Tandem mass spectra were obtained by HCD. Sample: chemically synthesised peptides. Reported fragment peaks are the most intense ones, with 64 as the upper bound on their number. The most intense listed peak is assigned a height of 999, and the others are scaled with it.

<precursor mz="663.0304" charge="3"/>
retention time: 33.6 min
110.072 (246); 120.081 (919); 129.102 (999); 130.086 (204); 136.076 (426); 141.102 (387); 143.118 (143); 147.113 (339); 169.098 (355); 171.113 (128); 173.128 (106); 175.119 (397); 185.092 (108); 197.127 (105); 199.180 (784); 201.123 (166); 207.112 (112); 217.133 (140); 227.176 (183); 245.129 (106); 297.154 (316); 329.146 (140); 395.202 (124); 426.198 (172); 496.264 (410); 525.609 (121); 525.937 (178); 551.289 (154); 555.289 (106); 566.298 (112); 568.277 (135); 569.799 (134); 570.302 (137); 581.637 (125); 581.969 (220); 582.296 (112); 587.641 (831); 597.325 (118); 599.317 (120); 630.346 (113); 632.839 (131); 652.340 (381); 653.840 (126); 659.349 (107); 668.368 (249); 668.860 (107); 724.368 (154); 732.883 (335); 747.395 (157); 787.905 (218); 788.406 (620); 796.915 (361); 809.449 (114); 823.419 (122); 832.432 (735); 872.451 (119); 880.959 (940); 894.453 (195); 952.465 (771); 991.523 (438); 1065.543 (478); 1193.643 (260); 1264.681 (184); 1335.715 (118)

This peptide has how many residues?
17 residues.

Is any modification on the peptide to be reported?
Modifications to report: none.

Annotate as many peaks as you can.
175.12 [y1]; 551.29 [y4]; 652.34 [y5]; 395.20 [y6^2+]; 952.47 [y7]; 1065.54 [y8]; 1193.64 [y9]; 597.33 [y9^2+]; 1264.68 [y10]; 632.84 [y10^2+]; 732.88 [y12^2+]; 796.92 [y13^2+]; 832.43 [y14^2+]; 555.29 [y14^3+]; 880.96 [y15^2+]; 587.64 [y15^3+]; 227.18 [b2]; 668.37 [b12^2+]; 724.37 [y12-17^2+]; 787.91 [y13-18^2+]; 788.41 [y13-17^2+]; 823.42 [y14-18^2+]; 872.45 [y15-17^2+]; 199.18 [a2]; 141.10 [int PA-28]; 169.10 [int PA]; 297.15 [int PAQ]; 329.15 [int AQE]; 426.20 [int PAQE]; 568.28 [int PAQEAA]; 110.07 [Imm-H]; 136.08 [Imm-Y]

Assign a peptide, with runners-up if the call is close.
  LLPAQEAAKIYHTNYVR, probability 99%